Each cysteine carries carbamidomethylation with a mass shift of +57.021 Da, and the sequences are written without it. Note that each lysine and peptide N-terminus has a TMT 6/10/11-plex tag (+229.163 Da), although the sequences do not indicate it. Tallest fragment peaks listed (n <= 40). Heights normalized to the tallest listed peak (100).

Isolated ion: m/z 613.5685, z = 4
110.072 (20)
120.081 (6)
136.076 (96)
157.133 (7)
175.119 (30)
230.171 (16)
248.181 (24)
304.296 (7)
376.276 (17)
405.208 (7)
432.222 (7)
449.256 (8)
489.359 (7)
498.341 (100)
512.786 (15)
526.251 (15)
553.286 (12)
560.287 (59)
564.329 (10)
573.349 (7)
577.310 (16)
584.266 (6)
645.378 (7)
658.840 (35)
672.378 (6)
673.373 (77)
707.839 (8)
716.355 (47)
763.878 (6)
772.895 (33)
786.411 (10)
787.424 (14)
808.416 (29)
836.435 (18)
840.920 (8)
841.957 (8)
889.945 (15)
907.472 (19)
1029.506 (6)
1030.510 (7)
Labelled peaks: y1 at 175.119; y5 at 553.286; y9++ at 512.786; y10++ at 577.310; y11++ at 658.840; y12++ at 716.355; y13++ at 772.895; y14++ at 808.416; y15++ at 889.945; b3 at 560.287; b4 at 673.373; b5 at 836.435; b6 at 907.472; y12-NH3++ at 707.839; a4 at 645.378; immonium H at 110.072; immonium Y at 136.076; cleaved tag at 230.171
Best hit: DSQLYALDYETLTRPHSGR
Assignment confidence: 99%
Mods: only the fixed ones; Monoisotopic mass: 2450.2393 Da; Mass error: +2.3 ppm; Share of listed intensity explained: 65%; Cleavages seen: 10 of 18; Source protein: SplA/ryanodine receptor domain and SOCS box containing 3 (Mrps34, D4ABM5); Organism: Rattus norvegicus; Order taken from the database: D1-Q3, T11-R14, P15-G18

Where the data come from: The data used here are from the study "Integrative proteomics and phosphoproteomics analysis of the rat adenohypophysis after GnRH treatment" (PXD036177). The sample material stems from Rattus norvegicus. Conditions of this sample: material: adenohypophysis; multiplexed conditions: negative control and GnRH (gonadorelin) treated. The peptides come from proteins digested with trypsin. Peptides were fragmented with HCD and the spectra were recorded on Q Exactive HF.